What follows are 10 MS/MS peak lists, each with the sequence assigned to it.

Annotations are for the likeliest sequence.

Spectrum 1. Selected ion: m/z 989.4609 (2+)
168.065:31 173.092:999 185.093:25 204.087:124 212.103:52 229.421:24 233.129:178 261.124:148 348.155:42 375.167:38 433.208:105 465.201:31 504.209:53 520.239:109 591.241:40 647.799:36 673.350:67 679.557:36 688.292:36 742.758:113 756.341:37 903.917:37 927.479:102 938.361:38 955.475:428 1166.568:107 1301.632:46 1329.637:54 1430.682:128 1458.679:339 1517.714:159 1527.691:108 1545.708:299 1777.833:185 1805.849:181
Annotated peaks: 173.092 -> y2 +PG | 433.208 -> y4 +PY | 520.239 -> y5 +S | 955.475 -> b10 | 1166.568 -> b12 +PN | 1329.637 -> b13 +Y | 1458.679 -> b14 +E | 1545.708 -> b15 +S | 1527.691 -> b15-H2O | 927.479 -> a10 | 1301.632 -> a13 | 1430.682 -> a14 | 1517.714 -> a15 | 185.093 -> int(SP) | 212.103 -> int(PN) | 233.129 -> int(PY-CO) | 261.124 -> int(PY) | 348.155 -> int(SPY) | 375.167 -> int(PNY) | 504.209 -> int(PNYE) | 591.241 -> int(PNYES) | 688.292 -> int(PNYESP)
Proposed sequence: GSFGPARGPQPNYESPYPG
Estimated confidence: 0.90
Calculated mass: 1976.9017 Da; Explained intensity: 79%

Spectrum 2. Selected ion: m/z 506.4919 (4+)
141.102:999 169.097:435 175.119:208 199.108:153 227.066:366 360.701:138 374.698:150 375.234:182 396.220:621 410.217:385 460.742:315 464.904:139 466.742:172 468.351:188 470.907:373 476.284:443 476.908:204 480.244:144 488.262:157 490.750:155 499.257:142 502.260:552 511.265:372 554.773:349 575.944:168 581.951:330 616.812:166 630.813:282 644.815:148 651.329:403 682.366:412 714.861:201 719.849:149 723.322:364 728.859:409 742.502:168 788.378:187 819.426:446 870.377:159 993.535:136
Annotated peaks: 169.097 -> b2 +AP | 682.366 -> b6 | 819.426 -> b7 +H | 410.217 -> b7++ | 460.742 -> b8++ +T | 511.265 -> b9++ +T | 616.812 -> b11++ +PN | 728.859 -> b13++ +SH | 502.260 -> b9-H2O++ | 651.329 -> b12-H2O++ | 719.849 -> b13-H2O++ | 141.102 -> a2 | 199.108 -> int(TP)
Proposed sequence: APPRPYHTTPNSHFGTEN
Estimated confidence: 0.90
Calculated mass: 2021.9344 Da; Explained intensity: 45%

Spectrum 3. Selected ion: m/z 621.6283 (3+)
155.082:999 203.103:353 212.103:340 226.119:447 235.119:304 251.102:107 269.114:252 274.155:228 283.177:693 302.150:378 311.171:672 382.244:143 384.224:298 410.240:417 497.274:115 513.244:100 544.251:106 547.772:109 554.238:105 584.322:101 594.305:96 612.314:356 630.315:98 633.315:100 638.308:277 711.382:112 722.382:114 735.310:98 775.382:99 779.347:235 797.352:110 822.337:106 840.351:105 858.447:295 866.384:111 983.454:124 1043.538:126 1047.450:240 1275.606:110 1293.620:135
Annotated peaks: 269.114 -> y2 +YS | 840.351 -> y7 | 155.082 -> b2 +GP | 302.150 -> b3 +F | 513.244 -> b6 +PGG | 612.314 -> b7 +V | 711.382 -> b8 +V | 251.102 -> y2-H2O | 822.337 -> y7-H2O | 1047.450 -> y9-H2O | 594.305 -> b7-H2O | 274.155 -> a3 | 584.322 -> a7 | 212.103 -> int(PGG) | 311.171 -> int(PGGV) | 410.240 -> int(PGGVV) | 497.274 -> int(PGGVVS) | 735.310 -> int(PHSSYY)
Proposed sequence: GPFPGGVVSPQPHSSYYS
Estimated confidence: 0.90
Calculated mass: 1861.8635 Da; Explained intensity: 52%

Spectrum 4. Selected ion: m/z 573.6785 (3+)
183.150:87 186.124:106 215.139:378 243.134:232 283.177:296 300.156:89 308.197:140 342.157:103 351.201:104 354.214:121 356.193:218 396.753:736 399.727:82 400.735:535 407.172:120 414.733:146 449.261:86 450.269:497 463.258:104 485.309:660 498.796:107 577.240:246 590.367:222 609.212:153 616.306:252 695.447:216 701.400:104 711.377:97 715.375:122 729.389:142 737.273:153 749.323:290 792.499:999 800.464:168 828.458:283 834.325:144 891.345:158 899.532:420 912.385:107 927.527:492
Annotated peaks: 485.309 -> y5 | 695.447 -> y7 +PL | 792.499 -> y8 +P | 396.753 -> y8++ | 616.306 -> b5 | 729.389 -> b6 +I | 828.458 -> b7 +V | 414.733 -> b7++ | 927.527 -> b8 +V | 711.377 -> b6-H2O | 356.193 -> b6-H2O++ | 701.400 -> a6 | 800.464 -> a7 | 899.532 -> a8 | 186.124 -> int(GK) | 283.177 -> int(PGK) | 308.197 -> int(PPL) | 354.214 -> int(PGKA) | 590.367 -> int(PPLPGK)
Proposed sequence: ERDSKIVVPPLPGKAL
Estimated confidence: 0.90
Calculated mass: 1718.0091 Da; Explained intensity: 60%

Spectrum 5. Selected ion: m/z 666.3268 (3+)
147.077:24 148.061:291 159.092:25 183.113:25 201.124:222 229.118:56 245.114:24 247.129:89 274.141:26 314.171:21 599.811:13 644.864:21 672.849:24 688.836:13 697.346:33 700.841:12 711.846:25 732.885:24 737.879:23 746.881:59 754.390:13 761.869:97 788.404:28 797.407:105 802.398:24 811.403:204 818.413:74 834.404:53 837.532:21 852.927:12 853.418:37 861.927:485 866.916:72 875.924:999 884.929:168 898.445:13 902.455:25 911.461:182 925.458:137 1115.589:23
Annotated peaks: 148.061 -> y1 +E | 247.129 -> y2 +V | 834.404 -> y14++ | 884.929 -> y15++ +T | 229.118 -> b2 +DL | 746.881 -> b13++ | 811.403 -> b14++ +E | 875.924 -> b15++ +E | 925.458 -> b16++ +V | 737.879 -> b13-H2O++ | 802.398 -> b14-H2O++ | 866.916 -> b15-H2O++ | 201.124 -> a2 | 314.171 -> int(ALE)
Proposed sequence: DLTGGYRYPRALEEEVE
Estimated confidence: 0.90
Calculated mass: 1995.9538 Da; Explained intensity: 63%

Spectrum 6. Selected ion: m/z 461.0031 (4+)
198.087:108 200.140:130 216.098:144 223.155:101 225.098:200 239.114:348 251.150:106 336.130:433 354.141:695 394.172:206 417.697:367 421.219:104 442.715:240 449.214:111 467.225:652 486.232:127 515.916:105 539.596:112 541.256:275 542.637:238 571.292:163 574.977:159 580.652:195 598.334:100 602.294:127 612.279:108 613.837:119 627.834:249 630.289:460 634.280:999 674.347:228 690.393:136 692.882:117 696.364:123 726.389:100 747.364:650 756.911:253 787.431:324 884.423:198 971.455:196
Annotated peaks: 674.347 -> y6 | 787.431 -> y7 +I | 692.882 -> y12++ | 756.911 -> y13++ +Q | 542.637 -> y14+++ +L | 580.652 -> y15+++ +N | 216.098 -> b2 +TN | 198.087 -> b2-H2O
Proposed sequence: TNLQERSPKIERAALD
Estimated confidence: 0.90
Calculated mass: 1839.9803 Da; Explained intensity: 16%

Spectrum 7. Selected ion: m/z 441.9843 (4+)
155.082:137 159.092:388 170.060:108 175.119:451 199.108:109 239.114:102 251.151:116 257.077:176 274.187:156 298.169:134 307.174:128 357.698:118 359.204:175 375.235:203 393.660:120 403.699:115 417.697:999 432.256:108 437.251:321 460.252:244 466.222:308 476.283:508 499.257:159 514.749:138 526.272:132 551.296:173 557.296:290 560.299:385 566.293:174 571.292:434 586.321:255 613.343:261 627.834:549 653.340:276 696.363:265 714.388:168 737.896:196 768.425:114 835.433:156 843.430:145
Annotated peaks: 175.119 -> y1 +R | 274.187 -> y2 +V | 437.251 -> y3 +Y | 566.293 -> y4 +E | 835.433 -> y7 +PTA | 560.299 -> y9++ +QR | 653.340 -> y10++ +W | 359.204 -> b3 +RTT | 460.252 -> b4 +T | 551.296 -> y9-H2O++ | 432.256 -> a4 | 159.092 -> imm(W)
Proposed sequence: RTTTWQRPTAEYVR
Estimated confidence: 0.99
Calculated mass: 1763.9067 Da; Explained intensity: 32%

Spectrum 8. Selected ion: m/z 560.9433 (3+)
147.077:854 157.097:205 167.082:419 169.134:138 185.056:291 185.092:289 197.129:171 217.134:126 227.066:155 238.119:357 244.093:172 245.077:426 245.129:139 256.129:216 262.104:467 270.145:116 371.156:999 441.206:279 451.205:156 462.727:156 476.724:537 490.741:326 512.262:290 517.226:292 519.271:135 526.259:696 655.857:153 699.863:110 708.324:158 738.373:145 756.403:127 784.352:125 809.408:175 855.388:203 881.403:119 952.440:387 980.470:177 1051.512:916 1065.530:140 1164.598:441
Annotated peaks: 147.077 -> y1 +Q | 262.104 -> y2 +D | 517.226 -> y5 +PSA | 197.129 -> b2 +VP | 738.373 -> b6 | 809.408 -> b7 +A | 980.470 -> b9 +GN | 490.741 -> b9++ | 1051.512 -> b10 +A | 526.259 -> b10++ | 1164.598 -> b11 +I | 244.093 -> y2-H2O | 245.077 -> y2-NH3 | 855.388 -> y9-NH3 | 512.262 -> b4-H2O | 169.134 -> a2 | 157.097 -> int(PS-CO) | 167.082 -> int(PS-H2O) | 185.092 -> int(PS) | 217.134 -> int(PF-CO) | 238.119 -> int(PSA-H2O) | 245.129 -> int(PF) | 256.129 -> int(PSA) | 371.156 -> int(PSAD)
Proposed sequence: VPFWAHAGNAIPSADQ
Estimated confidence: 0.99
Calculated mass: 1679.8056 Da; Explained intensity: 73%

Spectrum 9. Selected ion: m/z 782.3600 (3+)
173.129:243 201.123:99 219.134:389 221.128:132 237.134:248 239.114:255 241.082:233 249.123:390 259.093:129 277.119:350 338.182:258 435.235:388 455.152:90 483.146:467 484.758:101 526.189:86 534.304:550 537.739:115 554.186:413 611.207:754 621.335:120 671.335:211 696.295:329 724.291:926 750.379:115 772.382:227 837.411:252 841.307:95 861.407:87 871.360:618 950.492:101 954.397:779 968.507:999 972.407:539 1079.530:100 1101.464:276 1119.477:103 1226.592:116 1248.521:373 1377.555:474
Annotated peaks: 219.134 -> y2 +SI | 671.335 -> y6 | 772.382 -> y7 +T | 968.507 -> y9 +PV | 484.758 -> y9++ | 1226.592 -> y11 +EE | 483.146 -> b4 | 554.186 -> b5 +A | 611.207 -> b6 +G | 724.291 -> b7 +I | 871.360 -> b8 +F | 972.407 -> b9 +T | 1119.477 -> b10 +F | 1248.521 -> b11 +E | 1377.555 -> b12 +E | 201.123 -> y2-H2O | 950.492 -> y9-H2O | 1079.530 -> y10-H2O | 954.397 -> b9-H2O | 1101.464 -> b10-H2O | 455.152 -> a4 | 526.189 -> a5 | 696.295 -> a7 | 221.128 -> int(FT-CO) | 237.134 -> int(HV) | 239.114 -> int(TH) | 241.082 -> int(EE-H2O) | 249.123 -> int(FT) | 259.093 -> int(EE) | 277.119 -> int(FE) | 338.182 -> int(VTH) | 435.235 -> int(PVTH) | 534.304 -> int(PVTHV) | 621.335 -> int(PVTHVS)
Proposed sequence: DDDHAGIFTFEEPVTHVSESI
Estimated confidence: 0.99
Calculated mass: 2344.0495 Da; Explained intensity: 93%

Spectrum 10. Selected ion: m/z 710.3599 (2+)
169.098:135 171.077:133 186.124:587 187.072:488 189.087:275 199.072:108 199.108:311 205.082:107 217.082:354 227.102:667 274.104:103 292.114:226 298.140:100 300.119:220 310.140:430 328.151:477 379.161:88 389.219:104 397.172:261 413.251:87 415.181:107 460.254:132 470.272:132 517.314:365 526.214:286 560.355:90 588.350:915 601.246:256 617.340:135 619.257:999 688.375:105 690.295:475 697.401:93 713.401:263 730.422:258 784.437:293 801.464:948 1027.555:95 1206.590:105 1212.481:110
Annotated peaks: 205.082 -> y2 +EG | 292.114 -> y3 +S | 619.257 -> y6 +PET | 690.295 -> y7 +A | 1206.590 -> y11 | 470.272 -> b4 | 617.340 -> b5 +F | 730.422 -> b6 +I | 801.464 -> b7 +A | 1027.555 -> b9 +PE | 187.072 -> y2-H2O | 274.104 -> y3-H2O | 601.246 -> y6-H2O | 713.401 -> b6-NH3 | 784.437 -> b7-NH3 | 186.124 -> a2 | 169.098 -> int(AP) | 171.077 -> int(TS-H2O) | 189.087 -> int(TS) | 199.072 -> int(SE-H2O) | 199.108 -> int(PE-CO) | 217.082 -> int(SE) | 227.102 -> int(PE) | 298.140 -> int(APE) | 310.140 -> int(PET-H2O) | 328.151 -> int(PET) | 389.219 -> int(QFI) | 415.181 -> int(PETS) | 460.254 -> int(QFIA) | 517.314 -> int(KQFI)
Proposed sequence: NVKQFIAPETSEG
Estimated confidence: 0.99
Calculated mass: 1418.7042 Da; Explained intensity: 80%

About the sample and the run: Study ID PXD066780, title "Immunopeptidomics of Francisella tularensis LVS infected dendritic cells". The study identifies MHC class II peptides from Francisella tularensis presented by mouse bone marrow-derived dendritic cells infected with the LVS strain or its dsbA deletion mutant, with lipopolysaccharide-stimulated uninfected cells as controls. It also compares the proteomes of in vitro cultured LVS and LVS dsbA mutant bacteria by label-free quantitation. The peptides were not produced by a protease digestion step. Instrument | Q Exactive.